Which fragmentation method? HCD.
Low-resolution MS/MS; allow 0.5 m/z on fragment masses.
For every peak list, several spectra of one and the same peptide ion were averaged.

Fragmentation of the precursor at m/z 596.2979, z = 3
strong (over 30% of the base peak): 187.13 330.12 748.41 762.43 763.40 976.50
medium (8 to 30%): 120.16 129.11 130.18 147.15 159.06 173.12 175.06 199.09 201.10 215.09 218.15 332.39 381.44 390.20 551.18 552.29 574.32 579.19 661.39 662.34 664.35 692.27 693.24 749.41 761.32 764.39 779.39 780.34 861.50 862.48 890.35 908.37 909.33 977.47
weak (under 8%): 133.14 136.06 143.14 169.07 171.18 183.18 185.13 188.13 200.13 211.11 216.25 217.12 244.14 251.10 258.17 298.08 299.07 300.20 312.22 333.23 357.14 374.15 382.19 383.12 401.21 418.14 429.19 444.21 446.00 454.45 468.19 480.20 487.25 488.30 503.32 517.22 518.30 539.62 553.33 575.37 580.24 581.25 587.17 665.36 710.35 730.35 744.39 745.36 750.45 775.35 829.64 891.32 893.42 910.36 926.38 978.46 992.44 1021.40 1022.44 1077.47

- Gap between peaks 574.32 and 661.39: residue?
  They sit 87.07 apart, and that matches serine (S) (residue mass 87.03).

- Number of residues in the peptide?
  The peptide has 16 residues.

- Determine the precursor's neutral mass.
  Subtract 1.00728 from the m/z and multiply the result by 3: 1785.872 Da.

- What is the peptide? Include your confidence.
  EGLC(+57.02)HISELSSGWLAK
Match confidence: 0.99
Also possible: -

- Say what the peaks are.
  129.11 y_1-H2O
147.15 y_1
159.06 imm W
169.07 b_2-H2O
187.13 b_2
201.10 y_2-NH3
218.15 y_2
574.32 y_5
575.37 y_5 M+1
579.19 b_5-H2O
580.24 b_5-H2O M+1
661.39 y_6
662.34 y_6 M+1
664.35 y_12^2
692.27 b_6-H2O
693.24 b_6-H2O M+1
710.35 b_6
744.39 y_13^2
748.41 y_7
749.41 y_7 M+1
779.39 b_7-H2O
780.34 b_7-H2O M+1
829.64 y_15^2
861.50 y_8
862.48 y_8 M+1
908.37 b_8-H2O
909.33 b_8-H2O M+1
926.38 b_8

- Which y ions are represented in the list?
  y1, y2, y5, y6, y7, y8, y12, y13 and y15.